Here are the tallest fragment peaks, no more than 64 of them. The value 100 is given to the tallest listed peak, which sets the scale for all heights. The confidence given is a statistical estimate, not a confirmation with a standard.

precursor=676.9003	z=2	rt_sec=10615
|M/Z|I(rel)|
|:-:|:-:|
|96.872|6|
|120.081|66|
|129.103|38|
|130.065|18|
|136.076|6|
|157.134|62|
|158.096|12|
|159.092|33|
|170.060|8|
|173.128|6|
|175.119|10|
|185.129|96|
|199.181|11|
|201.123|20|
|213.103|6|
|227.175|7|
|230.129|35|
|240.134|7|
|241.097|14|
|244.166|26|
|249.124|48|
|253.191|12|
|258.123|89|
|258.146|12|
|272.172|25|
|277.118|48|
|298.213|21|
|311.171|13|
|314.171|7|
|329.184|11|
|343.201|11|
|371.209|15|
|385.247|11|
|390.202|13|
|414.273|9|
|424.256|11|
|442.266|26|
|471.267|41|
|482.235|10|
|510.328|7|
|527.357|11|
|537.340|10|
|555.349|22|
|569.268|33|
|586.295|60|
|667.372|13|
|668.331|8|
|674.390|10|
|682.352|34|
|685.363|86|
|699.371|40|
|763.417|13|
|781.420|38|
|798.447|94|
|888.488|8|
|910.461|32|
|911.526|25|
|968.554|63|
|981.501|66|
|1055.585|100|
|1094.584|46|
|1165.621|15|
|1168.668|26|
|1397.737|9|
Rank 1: ALLSGLLVDQAPR (secure)
Mods: none | Formula: C60H105N17O18 | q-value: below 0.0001 | Observed mass: 1351.786 Da
Annotated peaks: [(175.119, "y1+ +R"), (272.172, "y2+ +P"), (471.267, "y4+ +QA"), (586.295, "y5+ +D"), (685.363, "y6+ +V"), (798.447, "y7+ +L"), (911.526, "y8+ +L"), (968.554, "y9+ +G"), (1055.585, "y10+ +S"), (1168.668, "y11+ +L"), (185.129, "b2+ +AL"), (298.213, "b3+ +L"), (385.247, "b4+ +S"), (442.266, "b5+ +G"), (555.349, "b6+ +L"), (569.268, "y5-NH3+"), (668.331, "y6-NH3+"), (781.420, "y7-NH3+"), (424.256, "b5-H2O+"), (537.340, "b6-H2O+"), (157.134, "a2+"), (414.273, "a5+"), (527.357, "a6+"), (173.128, "internal-LS-CO"), (199.181, "internal-LL-CO"), (201.123, "internal-LS"), (227.175, "internal-LL"), (240.134, "internal-LSG-H2O"), (258.146, "internal-LSG")]
Further peaks fit a co-eluting peptide: FELIKPPTDVDVVM[+15.9949]IAPK (3+, m/z 676.71): y2+ 244.166, b2+ 277.118, b3+ 390.202, y6+ 674.390, y8+ 888.488, y13+ 1397.737

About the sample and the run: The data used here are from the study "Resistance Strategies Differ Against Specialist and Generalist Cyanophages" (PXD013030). The sample: organism: Synechococcus; treatment: cyanophage infection. Digested with trypsin. Measured on Q Exactive (HCD).